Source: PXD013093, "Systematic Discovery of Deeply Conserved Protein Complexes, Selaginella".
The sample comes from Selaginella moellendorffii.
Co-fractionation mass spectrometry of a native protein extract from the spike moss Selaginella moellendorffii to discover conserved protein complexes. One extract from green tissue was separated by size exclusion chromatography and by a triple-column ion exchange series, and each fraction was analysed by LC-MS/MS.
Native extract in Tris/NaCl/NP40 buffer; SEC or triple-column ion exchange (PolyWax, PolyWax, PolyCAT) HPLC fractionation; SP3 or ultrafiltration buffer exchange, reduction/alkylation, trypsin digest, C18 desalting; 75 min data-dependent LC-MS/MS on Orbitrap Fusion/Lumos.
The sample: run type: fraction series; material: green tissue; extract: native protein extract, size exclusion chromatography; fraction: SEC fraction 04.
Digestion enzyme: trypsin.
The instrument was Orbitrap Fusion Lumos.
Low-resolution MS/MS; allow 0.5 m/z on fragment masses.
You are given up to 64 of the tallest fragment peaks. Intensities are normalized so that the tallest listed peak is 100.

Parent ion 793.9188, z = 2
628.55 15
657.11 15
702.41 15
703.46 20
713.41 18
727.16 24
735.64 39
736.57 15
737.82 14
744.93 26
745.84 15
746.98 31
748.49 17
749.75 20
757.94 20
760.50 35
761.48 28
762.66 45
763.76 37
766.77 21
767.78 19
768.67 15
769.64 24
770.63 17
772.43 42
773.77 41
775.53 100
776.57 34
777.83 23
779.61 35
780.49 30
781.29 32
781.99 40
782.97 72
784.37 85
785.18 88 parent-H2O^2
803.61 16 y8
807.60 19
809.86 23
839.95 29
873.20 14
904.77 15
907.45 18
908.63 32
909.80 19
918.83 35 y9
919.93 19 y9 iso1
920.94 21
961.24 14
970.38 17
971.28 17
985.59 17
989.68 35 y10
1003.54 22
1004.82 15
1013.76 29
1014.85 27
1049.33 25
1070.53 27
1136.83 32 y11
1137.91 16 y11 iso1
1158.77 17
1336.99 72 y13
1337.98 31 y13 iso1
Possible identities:
1) HITVFADGSNLAVSR (prob. 0.90)
Formula: C69H111N21O22; Explained intensity: 19%; Bonds covered: 5 of 14; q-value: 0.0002; Measured neutral mass: 1585.823 Da